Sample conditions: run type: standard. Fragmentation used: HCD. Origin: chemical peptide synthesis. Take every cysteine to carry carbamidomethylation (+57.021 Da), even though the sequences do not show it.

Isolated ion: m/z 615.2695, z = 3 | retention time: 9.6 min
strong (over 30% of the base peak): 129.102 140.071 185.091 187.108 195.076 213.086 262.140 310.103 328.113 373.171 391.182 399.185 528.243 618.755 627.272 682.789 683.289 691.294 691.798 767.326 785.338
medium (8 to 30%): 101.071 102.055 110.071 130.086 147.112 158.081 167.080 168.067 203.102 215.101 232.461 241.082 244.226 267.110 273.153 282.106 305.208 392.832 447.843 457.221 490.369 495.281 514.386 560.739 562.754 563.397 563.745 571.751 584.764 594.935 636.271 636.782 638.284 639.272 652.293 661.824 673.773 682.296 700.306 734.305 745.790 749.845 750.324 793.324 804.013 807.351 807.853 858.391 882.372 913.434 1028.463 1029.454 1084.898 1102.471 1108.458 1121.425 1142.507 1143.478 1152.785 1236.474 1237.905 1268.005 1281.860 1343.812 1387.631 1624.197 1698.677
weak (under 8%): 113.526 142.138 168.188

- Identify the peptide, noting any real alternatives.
  ETDVQENDKEQHEDK - near certain, 99%

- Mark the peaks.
  147.11 (y1), 262.14 (y2), 391.18 (y3), 528.24 (y4), 785.34 (y6), 913.43 (y7), 457.22 (y7^2), 1028.46 (y8), 1142.51 (y9), 571.75 (y9^2), 636.27 (y10^2), 700.31 (y11^2), 749.85 (y12^2), 807.35 (y13^2), 129.10 (y1-H2O), 130.09 (y1-NH3), 373.17 (y3-H2O), 638.28 (y5-H2O), 639.27 (y5-NH3), 767.33 (y6-H2O), 562.75 (y9-H2O^2), 627.27 (y10-H2O^2), 691.29 (y11-H2O^2), 691.80 (y11-NH3^2), 213.09 (b2-H2O), 328.11 (b3-H2O), 102.06 (a1), 203.10 (a2), 187.11 (internal DV-CO), 215.10 (internal DV), 267.11 (internal HE), 101.07 (Q immonium), 110.07 (H immonium), 807.85 (y13^2 13C)